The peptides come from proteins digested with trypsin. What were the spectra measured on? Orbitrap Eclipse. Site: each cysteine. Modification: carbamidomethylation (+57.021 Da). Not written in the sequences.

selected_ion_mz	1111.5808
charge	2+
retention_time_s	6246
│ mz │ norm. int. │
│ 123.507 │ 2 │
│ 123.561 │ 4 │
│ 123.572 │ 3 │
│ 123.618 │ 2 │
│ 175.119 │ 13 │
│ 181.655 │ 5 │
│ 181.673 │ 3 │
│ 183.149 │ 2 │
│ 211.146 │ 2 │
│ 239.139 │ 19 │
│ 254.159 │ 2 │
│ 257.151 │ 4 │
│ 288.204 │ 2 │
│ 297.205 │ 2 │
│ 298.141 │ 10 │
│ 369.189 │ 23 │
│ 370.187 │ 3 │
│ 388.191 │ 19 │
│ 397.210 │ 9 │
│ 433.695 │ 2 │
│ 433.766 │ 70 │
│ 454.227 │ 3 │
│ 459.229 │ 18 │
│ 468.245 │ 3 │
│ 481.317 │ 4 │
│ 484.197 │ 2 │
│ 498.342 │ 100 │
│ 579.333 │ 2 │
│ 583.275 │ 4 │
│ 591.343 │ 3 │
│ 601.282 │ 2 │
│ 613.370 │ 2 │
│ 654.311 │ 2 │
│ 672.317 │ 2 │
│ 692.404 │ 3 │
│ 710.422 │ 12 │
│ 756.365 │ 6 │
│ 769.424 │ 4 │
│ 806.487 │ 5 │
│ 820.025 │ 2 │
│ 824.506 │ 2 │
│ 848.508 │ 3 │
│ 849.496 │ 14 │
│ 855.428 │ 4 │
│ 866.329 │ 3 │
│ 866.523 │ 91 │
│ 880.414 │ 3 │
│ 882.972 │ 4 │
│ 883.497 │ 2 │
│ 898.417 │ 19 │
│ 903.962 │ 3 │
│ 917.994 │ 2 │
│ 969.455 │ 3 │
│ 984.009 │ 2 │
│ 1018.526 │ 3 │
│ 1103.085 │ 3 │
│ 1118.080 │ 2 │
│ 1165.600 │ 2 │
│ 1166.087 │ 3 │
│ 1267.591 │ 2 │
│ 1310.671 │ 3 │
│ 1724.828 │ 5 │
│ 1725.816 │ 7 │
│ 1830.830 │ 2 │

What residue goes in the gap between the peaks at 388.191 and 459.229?
The spacing comes out at 71.038. That corresponds to alanine (A), residue mass 71.037.

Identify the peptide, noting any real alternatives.
[+42.0106]-TIMAPEAVGESLDPRDPLLR
P(correct): 99%

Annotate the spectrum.
175.119,y1
288.204,y2
498.342,y4
613.370,y5
866.523,y7
591.343,y10(2+)
769.424,y14(2+)
917.994,y17(2+)
257.151,b2
388.191,b3
459.229,b4
756.365,b7
855.428,b8
1724.828,b16
481.317,y4-NH3
848.508,y7-H2O
849.496,y7-NH3
239.139,b2-H2O
183.149,int PL-CO
211.146,int PL
298.141,int APE
369.189,int DPR
397.210,int PEAV
583.275,int PEAVGE

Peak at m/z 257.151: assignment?
At m/z 257.151 the ion is b2, which denotes the first 2 residues (TI), charge 1+.

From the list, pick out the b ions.
b2, b3, b4, b7, b8 and b16.